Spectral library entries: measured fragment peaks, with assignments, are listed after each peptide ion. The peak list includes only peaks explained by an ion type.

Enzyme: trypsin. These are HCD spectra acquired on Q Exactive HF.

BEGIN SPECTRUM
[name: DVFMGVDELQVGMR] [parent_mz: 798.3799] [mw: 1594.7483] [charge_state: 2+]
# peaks
101.0716; 66 (imm(Q))
104.0531; 143 (imm(M))
120.0811; 1000 (imm(F))
175.1195; 157 (y1)
187.1077; 553 (a2)
215.1028; 697 (b2)
247.1427; 39 (int(VF))
251.1215; 268 (int(FM-CO))
272.1231; 63 (int(GVD))
279.1154; 117 (int(FM))
306.1587; 36 (y2)
336.1374; 126 (int(FMG))
362.1710; 435 (b3)
363.1805; 272 (y3)
403.1634; 94 (int(MGVD))
462.2484; 149 (y4)
532.2197; 36 (b5-H2O)
550.2305; 124 (b5)
573.2806; 43 (y5-NH3)
590.3077; 205 (y5)
649.2995; 49 (b6)
703.3936; 231 (y6)
832.4352; 263 (y7)
947.4631; 647 (y8)
1046.5245; 227 (y9)
1086.5348; 49 (y10-NH3)
1103.5497; 962 (y10)
1234.5903; 291 (y11)
1381.6586; 89 (y12)
END SPECTRUM
P(correct): 99%